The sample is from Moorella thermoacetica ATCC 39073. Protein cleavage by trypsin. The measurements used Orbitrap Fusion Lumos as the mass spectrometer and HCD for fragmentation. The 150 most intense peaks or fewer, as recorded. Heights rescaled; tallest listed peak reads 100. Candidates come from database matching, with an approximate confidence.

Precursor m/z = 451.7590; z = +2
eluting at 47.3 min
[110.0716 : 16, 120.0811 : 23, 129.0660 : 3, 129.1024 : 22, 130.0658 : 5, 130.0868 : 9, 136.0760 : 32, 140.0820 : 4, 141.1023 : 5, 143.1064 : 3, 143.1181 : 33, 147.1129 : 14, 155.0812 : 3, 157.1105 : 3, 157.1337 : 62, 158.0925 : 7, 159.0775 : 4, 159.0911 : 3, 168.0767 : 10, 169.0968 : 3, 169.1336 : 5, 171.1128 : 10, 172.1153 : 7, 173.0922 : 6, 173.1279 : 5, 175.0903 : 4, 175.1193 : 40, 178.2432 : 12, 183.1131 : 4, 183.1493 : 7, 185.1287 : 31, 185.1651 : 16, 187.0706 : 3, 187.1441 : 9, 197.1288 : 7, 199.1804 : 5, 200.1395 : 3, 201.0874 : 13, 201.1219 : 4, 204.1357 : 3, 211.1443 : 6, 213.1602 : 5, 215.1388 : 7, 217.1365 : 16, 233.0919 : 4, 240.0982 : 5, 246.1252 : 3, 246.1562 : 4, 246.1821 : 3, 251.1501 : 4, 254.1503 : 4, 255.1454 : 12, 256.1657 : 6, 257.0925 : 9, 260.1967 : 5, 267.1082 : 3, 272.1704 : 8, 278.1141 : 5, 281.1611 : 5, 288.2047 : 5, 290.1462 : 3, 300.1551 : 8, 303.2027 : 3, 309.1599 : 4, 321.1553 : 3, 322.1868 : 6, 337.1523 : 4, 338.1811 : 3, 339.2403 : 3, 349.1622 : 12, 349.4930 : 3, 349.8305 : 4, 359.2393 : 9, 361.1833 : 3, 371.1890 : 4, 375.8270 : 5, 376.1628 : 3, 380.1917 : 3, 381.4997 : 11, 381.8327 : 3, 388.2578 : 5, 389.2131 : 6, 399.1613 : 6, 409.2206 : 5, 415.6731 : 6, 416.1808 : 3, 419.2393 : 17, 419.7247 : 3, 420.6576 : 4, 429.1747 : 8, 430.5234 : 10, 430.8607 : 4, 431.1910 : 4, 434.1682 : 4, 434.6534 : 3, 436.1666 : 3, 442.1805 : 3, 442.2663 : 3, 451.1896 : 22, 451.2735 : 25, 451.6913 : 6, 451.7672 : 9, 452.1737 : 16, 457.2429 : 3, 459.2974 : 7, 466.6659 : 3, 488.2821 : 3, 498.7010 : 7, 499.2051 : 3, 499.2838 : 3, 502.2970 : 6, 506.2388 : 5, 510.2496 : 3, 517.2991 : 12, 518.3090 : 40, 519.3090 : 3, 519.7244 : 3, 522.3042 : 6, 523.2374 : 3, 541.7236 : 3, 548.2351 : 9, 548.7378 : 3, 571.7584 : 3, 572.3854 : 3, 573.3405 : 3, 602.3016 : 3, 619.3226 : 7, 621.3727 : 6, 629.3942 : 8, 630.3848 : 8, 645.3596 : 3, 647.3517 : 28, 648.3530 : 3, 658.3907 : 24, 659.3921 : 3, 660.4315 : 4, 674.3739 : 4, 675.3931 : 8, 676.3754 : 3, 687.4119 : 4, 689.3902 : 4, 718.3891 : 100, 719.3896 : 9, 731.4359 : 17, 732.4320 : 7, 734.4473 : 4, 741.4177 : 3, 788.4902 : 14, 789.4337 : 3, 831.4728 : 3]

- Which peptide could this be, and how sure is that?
  ALAEVFPR (prob. 99%)

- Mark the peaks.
  immonium F (120.0811); a2 (157.1337); y1-NH3 (158.0925); y1 (175.1193); b2 (185.1287); y2-NH3 (255.1454); b3 (256.1657); y2 (272.1704); internal AEV (300.1551); y3 (419.2393); y4 (518.3090); y4 iso1 (519.3090); y5 (647.3517); y5 iso1 (648.3530); y6 (718.3891); y6 iso1 (719.3896); y7 (831.4728)

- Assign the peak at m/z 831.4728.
  The ion at m/z 831.4728 is y7, corresponding to the last 7 residues (LAEVFPR), charge 1+.

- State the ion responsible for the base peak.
  The peak at m/z 718.3891 is the ion y6, which here means the last 6 residues (AEVFPR), charge 1+.